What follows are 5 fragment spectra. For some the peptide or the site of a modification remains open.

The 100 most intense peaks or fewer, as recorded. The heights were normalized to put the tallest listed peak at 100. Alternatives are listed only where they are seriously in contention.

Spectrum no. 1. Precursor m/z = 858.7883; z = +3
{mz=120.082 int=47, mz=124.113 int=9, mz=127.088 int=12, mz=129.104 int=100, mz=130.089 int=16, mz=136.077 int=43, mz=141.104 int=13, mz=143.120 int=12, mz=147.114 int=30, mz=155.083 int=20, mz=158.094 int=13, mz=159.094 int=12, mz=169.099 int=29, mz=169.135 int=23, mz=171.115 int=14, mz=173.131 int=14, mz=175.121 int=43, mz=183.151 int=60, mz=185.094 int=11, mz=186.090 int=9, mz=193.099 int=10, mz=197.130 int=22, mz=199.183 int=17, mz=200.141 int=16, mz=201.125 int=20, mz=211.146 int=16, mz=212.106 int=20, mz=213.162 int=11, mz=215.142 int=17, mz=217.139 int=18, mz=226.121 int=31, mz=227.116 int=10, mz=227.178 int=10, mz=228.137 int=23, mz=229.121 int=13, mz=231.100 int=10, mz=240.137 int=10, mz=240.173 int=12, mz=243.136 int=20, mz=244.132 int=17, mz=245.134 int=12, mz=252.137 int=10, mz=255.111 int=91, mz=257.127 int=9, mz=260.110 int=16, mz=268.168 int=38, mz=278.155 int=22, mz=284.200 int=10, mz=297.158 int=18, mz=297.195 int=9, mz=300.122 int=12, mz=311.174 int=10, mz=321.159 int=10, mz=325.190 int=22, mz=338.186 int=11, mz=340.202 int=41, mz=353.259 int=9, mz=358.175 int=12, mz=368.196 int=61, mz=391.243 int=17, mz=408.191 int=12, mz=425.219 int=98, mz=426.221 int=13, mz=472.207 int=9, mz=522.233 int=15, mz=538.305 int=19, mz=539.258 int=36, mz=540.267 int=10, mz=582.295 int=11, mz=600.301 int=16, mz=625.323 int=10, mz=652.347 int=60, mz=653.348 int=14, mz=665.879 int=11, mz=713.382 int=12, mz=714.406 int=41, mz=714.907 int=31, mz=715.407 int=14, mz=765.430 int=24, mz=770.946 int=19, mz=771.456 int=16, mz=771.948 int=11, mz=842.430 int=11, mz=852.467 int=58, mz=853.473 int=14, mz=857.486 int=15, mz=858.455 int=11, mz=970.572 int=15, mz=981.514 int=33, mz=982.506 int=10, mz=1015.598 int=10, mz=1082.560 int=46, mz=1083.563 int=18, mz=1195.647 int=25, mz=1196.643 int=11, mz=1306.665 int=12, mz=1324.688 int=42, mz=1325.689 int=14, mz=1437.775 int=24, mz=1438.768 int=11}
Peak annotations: 175.121 (y1 +R) | 338.186 (y2 +Y) | 425.219 (y3 +S) | 539.258 (y4 +N) | 652.347 (y5 +I) | 765.430 (y6 +L) | 852.467 (y7 +S) | 981.514 (y8 +E) | 1082.560 (y9 +T) | 1195.647 (y10 +L) | 1324.688 (y11 +E) | 1437.775 (y12 +I) | 158.094 (y1-NH3) | 321.159 (y2-NH3) | 408.191 (y3-NH3) | 522.233 (y4-NH3) | 1306.665 (y11-H2O) | 226.121 (a3) | 268.168 (internal GPL) | 284.200 (internal LGL) | 325.190 (internal GPLG) | 136.077 (immonium Y) | 426.221 (y3 M+1) | 540.267 (y4 M+1) | 653.348 (y5 M+1) | 853.473 (y7 M+1) | 982.506 (y8 M+1) | 1083.563 (y9 M+1) | 1196.643 (y10 M+1) | 1325.689 (y11 M+1) | 1438.768 (y12 M+1)
Assignment: [+42.0106]-GGPLGLLEN[+0.9840]DKIELTESLINSYR
ID confidence: 55%
Alternatives: [+42.0106]-GGPLGLLENDKIELTESLINSYR picked at isotope +1, 40%
A deamidated peptide is hard to tell from a heavier isotope of the unmodified one.

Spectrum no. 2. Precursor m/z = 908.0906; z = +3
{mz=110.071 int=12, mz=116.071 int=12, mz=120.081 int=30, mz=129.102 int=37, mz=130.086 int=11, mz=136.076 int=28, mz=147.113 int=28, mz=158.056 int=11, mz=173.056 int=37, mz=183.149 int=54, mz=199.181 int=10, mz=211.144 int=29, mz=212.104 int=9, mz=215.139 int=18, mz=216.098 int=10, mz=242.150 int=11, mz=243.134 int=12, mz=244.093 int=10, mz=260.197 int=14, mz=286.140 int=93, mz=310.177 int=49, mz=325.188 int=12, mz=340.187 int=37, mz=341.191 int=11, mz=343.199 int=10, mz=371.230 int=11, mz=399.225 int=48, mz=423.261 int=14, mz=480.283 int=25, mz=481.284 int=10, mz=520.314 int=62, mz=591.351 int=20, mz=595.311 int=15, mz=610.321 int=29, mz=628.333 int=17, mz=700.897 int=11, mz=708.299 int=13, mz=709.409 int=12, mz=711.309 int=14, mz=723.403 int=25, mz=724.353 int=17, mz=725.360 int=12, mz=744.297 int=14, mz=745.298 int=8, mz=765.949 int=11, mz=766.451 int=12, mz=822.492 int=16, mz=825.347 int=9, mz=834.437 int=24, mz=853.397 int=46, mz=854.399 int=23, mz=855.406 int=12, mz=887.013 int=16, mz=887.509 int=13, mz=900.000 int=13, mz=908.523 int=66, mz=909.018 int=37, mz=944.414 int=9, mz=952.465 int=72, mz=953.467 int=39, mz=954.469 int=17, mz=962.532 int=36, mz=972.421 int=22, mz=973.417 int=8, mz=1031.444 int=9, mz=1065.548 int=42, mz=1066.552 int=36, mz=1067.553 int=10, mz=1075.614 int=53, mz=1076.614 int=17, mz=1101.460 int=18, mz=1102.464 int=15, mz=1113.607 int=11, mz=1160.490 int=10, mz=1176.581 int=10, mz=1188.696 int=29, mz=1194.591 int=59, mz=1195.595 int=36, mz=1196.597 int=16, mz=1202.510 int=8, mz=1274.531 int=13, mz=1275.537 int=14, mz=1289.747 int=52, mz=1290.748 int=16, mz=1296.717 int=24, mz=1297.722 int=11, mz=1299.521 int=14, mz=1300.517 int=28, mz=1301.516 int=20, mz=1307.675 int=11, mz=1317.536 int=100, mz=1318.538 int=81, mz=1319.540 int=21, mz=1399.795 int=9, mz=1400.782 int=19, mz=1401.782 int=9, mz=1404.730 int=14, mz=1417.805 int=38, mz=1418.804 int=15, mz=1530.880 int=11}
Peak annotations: no assignments
Assignment: unidentified

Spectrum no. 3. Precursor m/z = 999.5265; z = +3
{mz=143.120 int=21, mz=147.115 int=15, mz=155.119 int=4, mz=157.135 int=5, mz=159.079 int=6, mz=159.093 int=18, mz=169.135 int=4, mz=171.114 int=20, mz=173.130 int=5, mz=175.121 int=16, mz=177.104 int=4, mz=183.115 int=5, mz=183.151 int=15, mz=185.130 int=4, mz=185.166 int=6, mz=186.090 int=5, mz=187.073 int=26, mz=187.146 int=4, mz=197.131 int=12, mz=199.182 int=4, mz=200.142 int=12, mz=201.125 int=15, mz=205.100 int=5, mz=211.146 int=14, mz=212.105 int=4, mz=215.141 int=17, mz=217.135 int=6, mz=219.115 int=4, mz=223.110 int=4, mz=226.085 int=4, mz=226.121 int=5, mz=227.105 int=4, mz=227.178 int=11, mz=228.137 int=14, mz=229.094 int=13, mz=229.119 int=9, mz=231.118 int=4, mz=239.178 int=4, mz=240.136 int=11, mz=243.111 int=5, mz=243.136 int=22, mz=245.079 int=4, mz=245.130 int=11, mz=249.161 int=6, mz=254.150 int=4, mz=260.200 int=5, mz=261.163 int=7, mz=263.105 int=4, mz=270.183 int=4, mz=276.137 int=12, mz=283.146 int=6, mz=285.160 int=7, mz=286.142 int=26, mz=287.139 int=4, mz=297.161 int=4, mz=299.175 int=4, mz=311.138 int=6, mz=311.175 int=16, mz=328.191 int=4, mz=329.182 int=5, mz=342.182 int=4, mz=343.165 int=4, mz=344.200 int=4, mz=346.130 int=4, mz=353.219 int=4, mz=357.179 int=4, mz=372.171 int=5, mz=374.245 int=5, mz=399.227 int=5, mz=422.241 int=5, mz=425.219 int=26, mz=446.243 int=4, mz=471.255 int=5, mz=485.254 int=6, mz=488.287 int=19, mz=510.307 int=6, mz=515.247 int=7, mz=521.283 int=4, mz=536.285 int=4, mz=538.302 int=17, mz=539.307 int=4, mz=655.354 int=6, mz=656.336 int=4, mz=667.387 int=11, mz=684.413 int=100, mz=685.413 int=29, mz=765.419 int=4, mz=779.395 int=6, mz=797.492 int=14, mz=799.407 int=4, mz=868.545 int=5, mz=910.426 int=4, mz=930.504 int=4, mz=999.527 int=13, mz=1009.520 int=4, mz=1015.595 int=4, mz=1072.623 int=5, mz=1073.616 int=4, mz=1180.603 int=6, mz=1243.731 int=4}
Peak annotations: no assignments
Assignment: no peptide assigned

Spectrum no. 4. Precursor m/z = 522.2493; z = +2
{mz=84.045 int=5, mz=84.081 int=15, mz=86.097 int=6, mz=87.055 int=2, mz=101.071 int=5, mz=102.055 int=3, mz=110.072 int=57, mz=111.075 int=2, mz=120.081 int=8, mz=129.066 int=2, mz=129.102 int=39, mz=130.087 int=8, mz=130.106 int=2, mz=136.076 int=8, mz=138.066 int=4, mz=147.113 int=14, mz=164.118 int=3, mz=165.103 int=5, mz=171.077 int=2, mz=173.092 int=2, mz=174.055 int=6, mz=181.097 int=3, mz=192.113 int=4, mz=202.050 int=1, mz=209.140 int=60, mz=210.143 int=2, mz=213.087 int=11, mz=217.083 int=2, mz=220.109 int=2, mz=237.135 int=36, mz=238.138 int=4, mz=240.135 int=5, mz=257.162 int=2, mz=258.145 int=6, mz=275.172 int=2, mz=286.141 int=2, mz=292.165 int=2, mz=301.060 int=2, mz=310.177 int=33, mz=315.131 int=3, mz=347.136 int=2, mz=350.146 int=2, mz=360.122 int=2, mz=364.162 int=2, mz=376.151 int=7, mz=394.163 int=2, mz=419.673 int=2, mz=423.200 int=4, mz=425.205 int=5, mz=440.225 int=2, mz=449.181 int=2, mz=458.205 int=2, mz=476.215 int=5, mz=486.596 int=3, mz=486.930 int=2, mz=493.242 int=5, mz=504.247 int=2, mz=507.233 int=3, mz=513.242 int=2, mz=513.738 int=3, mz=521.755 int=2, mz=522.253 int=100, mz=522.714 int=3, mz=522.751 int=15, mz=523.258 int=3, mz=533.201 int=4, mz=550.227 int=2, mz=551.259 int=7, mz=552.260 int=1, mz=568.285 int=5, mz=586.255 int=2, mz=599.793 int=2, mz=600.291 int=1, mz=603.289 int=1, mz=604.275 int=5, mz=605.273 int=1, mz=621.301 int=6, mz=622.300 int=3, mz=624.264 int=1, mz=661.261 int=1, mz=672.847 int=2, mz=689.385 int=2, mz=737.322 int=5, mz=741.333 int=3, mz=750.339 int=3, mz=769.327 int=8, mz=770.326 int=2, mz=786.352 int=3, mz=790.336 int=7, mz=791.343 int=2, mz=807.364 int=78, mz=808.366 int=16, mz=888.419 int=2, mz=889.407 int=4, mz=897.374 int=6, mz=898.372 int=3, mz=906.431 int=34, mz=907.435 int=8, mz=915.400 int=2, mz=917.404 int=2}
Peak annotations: no assignments
Assignment: no reliable match

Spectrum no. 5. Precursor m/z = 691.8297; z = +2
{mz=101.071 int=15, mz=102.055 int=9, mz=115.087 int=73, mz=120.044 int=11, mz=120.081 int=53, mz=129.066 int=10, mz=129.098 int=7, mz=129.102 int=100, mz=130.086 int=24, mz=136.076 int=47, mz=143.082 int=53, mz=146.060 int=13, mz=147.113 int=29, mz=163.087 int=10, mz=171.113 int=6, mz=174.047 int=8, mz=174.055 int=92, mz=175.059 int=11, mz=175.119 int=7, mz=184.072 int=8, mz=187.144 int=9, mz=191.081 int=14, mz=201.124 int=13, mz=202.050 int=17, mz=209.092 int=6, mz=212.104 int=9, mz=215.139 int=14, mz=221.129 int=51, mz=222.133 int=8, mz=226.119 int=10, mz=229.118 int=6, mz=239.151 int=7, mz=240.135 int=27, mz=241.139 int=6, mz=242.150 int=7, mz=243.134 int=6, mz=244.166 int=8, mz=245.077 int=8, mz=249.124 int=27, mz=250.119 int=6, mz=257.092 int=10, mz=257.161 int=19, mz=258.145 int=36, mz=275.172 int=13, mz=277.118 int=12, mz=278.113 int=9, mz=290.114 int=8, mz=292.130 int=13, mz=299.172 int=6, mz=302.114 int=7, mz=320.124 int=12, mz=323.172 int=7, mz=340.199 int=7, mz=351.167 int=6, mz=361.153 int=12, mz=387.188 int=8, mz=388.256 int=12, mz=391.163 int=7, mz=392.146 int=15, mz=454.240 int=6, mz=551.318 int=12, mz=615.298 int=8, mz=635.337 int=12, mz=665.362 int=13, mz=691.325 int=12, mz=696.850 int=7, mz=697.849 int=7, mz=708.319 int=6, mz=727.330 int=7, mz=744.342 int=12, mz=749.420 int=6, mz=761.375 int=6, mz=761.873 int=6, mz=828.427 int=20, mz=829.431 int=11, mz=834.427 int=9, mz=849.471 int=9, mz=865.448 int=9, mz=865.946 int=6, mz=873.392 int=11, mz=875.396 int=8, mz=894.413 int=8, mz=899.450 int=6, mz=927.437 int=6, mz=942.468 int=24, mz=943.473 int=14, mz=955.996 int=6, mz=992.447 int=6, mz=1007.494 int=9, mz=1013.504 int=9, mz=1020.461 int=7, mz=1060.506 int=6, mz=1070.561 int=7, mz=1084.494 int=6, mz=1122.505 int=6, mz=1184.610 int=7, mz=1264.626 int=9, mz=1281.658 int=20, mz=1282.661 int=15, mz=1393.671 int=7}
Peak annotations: no assignments
Assignment: not identified

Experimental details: Organism(s): Borreliella burgdorferi. Cultured spirochetes; membrane proteins enriched by surface biotinylation, total proteome fractionated by high pH reversed-phase chromatography; tryptic digests analysed by LC-MS/MS (Q Exactive and other instruments).